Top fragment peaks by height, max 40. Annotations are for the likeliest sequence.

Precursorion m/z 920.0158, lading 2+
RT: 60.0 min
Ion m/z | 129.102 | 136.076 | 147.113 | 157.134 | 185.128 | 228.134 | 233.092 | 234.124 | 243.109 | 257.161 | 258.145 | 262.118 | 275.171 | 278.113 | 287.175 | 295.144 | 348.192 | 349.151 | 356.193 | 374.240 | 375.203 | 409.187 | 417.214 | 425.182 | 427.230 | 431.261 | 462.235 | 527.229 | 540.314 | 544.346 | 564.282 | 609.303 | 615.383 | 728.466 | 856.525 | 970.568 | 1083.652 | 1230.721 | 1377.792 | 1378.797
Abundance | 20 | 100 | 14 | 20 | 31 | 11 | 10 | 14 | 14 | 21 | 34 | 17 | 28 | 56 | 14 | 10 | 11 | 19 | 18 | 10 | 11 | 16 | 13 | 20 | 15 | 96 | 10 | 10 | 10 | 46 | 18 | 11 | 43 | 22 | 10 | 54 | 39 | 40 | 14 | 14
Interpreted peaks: 147.113 y1 +K; 275.171 y2 +Q; 374.240 y3 +V; 431.261 y4 +G; 544.346 y5 +I; 615.383 y6 +A; 728.466 y7 +L; 856.525 y8 +Q; 970.568 y9 +N; 1083.652 y10 +I; 1230.721 y11 +F; 1377.792 y12 +F; 185.128 b2 +LA; 348.192 b3 +Y; 462.235 b4 +N; 609.303 b5 +F; 129.102 y1-H2O; 257.161 y2-H2O; 258.145 y2-NH3; 157.134 a2; 228.134 internal IN; 234.124 internal NF-CO; 243.109 internal NQ; 262.118 internal NF; 278.113 internal YN; 295.144 internal FF; 349.151 internal AYN; 356.193 internal INQ; 375.203 internal FIN; 409.187 internal NFF; 425.182 internal YNF; 427.230 internal NQLA; 136.076 imm Y; 1378.797 y12 13C
Peptide call: LAYNFFINQLAIGVQK (99%)
Modifications: none; Formula: C88H135N21O22; Monoisotopic mass: 1838.0091 Da; Error: +4.3 ppm; Bond coverage: 14 of 15; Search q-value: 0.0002; Observed mass: 1838.017 Da; Stretches of unproven order: L1-A2

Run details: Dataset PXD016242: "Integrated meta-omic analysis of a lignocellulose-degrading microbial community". The protein sample was treated with trypsin for digestion. Measured on Q Exactive (HCD).